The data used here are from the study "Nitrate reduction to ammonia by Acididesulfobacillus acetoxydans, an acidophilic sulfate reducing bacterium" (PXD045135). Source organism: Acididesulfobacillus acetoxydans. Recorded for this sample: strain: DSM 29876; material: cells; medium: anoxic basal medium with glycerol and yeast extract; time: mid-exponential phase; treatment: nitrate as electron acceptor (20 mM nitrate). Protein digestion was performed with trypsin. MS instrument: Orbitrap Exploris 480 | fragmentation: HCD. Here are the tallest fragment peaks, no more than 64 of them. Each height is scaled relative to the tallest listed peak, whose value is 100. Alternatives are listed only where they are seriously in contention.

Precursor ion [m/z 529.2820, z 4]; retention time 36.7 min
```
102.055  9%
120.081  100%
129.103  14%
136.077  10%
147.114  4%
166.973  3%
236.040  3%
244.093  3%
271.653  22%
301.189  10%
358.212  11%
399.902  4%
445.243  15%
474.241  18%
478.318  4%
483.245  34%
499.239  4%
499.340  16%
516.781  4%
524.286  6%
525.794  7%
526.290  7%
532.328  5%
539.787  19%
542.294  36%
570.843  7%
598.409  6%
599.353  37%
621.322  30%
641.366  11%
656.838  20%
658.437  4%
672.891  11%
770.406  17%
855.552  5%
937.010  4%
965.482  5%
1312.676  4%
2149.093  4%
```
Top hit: DVHRDLQTIYALFPSGPGK
Posterior probability: 99%
Competing matches: n/a
Modifications: none | Theoretical neutral mass: 2113.0956 Da | Cleavages seen: 9 of 18 | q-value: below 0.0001 | Protein match: DsrC-like domain (DEACI_0677, A0A8S0W1W2) | Taxon: Acididesulfobacillus acetoxydans | Neutral mass: 2113.099 Da
Fragment annotation: imm(F) (120.081), y1-H2O (129.103), imm(Y) (136.077), y1 (147.114), y6++ (271.653), y3 (301.189), y4 (358.212), y5 (445.243), b8-H2O++ (474.241), b8++ (483.245), y6-H2O (524.286), b9++ (539.787), y6 (542.294), b10++ (621.322), b11++ (656.838), b8 (965.482), b11 (1312.676)
Probable co-eluting peptide: LRLEEEFGGEVEKVPVKR (4+, m/z 529.30): y4 (499.340), y5 (598.409), b5 (641.366), b6 (770.406), y7 (855.552)